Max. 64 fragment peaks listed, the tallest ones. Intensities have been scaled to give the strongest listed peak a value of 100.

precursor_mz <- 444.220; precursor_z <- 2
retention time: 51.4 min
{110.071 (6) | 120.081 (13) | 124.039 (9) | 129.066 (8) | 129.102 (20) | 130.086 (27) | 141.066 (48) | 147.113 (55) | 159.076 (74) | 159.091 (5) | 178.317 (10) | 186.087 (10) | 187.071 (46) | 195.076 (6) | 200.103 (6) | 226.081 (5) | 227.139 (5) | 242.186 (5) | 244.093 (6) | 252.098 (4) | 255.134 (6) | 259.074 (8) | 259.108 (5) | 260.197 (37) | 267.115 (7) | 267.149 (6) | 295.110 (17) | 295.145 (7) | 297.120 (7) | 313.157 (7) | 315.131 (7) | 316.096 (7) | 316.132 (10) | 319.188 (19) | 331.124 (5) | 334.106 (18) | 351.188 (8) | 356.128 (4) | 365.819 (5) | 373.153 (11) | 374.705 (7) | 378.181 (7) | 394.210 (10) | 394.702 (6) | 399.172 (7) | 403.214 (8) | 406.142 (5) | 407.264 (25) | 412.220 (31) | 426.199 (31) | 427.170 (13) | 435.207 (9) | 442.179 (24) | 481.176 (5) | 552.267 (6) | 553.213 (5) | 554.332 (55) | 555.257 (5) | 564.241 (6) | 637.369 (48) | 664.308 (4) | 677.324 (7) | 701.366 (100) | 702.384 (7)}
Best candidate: GEM(ox)FFLK
Probability: 98%
PTMs: oxidation on M3 | Chemical formula: C42H62N8O11S | Monoisotopic mass: 886.4259 Da | Share of listed intensity explained: 67% | Bond coverage: 5 of 6 | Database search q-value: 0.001 | Species: Rhodotorula toruloides | Neutral mass: 886.425 Da | Stretches of unproven order: G1-E2
Peak labels: 120.081 (Imm-F), 129.102 (y1-H2O), 130.086 (y1-NH3), 147.113 (y1), 159.076 (a2), 187.071 (b2), 242.186 (y2-H2O), 260.197 (y2), 267.115 (internal M(ox)F-CO), 267.149 (internal FF-CO), 295.110 (internal M(ox)F), 295.145 (internal FF), 316.096 (b3-H2O), 319.188 (y5-CH4SO++), 334.106 (b3), 351.188 (y5++), 407.264 (y3), 412.220 (p-CH4SO++), 442.179 (internal M(ox)FF), 481.176 (b4), 554.332 (y4), 564.241 (b5-CH4SO), 637.369 (y5-CH4SO), 677.324 (b6-CH4SO), 701.366 (y5)

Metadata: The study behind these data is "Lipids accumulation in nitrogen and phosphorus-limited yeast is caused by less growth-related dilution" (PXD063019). Species in the dataset: Yarrowia lipolytica and Rhodotorula toruloides. Recorded for this sample: strain: IFO0880; material: cells; method: label-free data-dependent acquisition, Orbitrap Fusion Lumos. Proteins were subjected to digestion with trypsin. The peptide ions were fragmented by HCD.